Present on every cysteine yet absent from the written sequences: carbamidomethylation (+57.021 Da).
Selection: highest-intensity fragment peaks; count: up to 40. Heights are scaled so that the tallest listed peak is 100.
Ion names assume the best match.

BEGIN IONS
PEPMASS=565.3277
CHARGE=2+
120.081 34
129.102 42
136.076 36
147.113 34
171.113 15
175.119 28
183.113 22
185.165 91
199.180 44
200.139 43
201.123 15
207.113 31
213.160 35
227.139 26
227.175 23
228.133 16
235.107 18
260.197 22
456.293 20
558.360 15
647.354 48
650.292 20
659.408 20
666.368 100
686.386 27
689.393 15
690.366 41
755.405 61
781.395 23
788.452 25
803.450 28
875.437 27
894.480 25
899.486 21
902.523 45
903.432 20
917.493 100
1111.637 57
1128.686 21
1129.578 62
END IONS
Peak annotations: y1 +K at 147.113; y2 +L at 260.197; y5 +GLQ at 558.360; y6 +T at 659.408; y7 +E at 788.452; y8 +E at 917.493; b2 +LV at 213.160; y1-H2O at 129.102; y8-H2O at 899.486; a2 at 185.165
Best candidate: LVEETGLQLK
Confidence: secure, 99%
Chemical formula: C50H88N12O17
Monoisotopic mass: 1128.6390 Da
Explained intensity: 29%
Backbone bonds with an ion: 6 of 9
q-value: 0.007
Neutral mass: 1128.641 Da

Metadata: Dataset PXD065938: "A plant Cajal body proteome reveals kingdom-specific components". The analysed material came from Nicotiana benthamiana. Sample conditions: material: leaf nuclear fractions and isolated Cajal bodies; extract: fluorescence-activated sorted nuclei and particles, crosslink reversed; method: label-free, Orbitrap Exploris 480, top20 HCD; pooled peak list. Enzyme: trypsin. Fragment m/z values are singly charged equivalents where a charge could be assigned, and as recorded otherwise.